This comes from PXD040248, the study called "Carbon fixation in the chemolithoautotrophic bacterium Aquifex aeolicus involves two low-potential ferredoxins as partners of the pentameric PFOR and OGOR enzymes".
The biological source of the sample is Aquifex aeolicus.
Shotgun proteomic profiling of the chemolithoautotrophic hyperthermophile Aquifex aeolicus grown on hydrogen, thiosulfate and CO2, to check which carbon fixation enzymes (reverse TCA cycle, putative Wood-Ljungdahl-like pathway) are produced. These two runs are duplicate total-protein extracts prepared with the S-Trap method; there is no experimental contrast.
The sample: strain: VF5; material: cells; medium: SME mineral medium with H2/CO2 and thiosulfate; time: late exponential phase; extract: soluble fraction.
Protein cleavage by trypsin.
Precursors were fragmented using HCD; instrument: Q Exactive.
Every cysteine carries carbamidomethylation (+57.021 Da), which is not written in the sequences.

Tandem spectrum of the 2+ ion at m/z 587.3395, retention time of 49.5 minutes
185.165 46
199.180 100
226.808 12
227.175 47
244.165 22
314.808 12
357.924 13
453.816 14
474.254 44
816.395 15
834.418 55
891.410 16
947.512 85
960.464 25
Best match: LIISDKEVEK - 60%
Ion assignments:
199.180 a2
947.512 y8
834.418 y7
227.175 b2
474.254 y8++
816.395 y7-H2O